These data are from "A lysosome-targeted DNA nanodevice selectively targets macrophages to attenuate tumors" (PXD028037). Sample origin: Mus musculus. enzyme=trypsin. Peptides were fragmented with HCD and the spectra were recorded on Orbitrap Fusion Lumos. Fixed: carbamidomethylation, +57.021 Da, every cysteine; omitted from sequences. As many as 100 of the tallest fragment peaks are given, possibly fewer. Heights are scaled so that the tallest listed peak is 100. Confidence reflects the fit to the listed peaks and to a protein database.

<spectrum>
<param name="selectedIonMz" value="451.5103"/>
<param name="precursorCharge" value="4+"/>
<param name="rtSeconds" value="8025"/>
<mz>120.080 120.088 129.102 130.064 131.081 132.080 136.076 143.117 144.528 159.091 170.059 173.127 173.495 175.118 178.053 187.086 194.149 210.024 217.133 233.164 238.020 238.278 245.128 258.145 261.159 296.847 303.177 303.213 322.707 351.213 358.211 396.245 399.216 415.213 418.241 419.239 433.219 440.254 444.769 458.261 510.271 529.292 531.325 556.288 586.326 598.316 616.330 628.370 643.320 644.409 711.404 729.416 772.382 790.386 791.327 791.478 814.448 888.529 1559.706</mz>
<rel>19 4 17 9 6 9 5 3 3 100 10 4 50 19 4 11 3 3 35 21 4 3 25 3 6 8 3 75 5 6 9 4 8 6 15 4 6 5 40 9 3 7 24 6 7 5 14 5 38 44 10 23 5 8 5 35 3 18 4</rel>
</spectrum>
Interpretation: TGIKESLWPFLIDKR 99%
Mods: none
Mass error: +1.7 ppm
Cleavages seen: 9 of 14
Protein: Methionine adenosyltransferase 2 subunit beta (Mat2b, Q99LB6)
Location: 313-327
Organism: Mus musculus
Observed mass: 1802.012 Da
Order not fixed by the main ion series: T1-S6
Peak annotations: 159.091 is imm. W; 303.213 is y2; 644.409 is y5; 444.769 is y7^2; 791.478 is y6; 217.133 is int(PF-28); 245.128 is int(PF); 531.325 is y4; 729.416 is b7; 233.164 is int(FL-28); 175.118 is y1; 120.080 is imm. F; 888.529 is y7; 418.241 is y3; 616.330 is b6; 711.404 is b7-18; 458.261 is int(IKES); 358.211 is int(PFL); 296.847 is y7^3; 586.326 is int(PFLID); 131.081 is a2; 261.159 is int(FL); 598.316 is b6-18; 322.707 is y5^2; 396.245 is y6^2; 258.145 is int(KE)